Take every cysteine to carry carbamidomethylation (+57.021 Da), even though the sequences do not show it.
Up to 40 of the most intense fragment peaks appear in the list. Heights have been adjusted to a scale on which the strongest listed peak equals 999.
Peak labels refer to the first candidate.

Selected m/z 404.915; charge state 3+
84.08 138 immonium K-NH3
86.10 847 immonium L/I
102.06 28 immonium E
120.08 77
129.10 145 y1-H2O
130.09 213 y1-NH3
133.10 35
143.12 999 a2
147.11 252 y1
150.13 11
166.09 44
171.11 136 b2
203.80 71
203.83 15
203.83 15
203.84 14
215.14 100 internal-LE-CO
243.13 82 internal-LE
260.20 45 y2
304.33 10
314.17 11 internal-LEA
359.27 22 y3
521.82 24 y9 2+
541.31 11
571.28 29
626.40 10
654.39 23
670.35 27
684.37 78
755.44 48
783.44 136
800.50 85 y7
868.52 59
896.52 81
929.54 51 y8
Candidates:
#1 GILEAVRDVIK: 99%
Mods: none
Molecular formula: C54H97N15O16
Share of listed intensity explained: 80%
Backbone bonds with an ion: 6 of 10
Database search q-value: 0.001
Precursor neutral mass: 1211.723 Da

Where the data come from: The protease here was trypsin. The measurements were made on Q Exactive.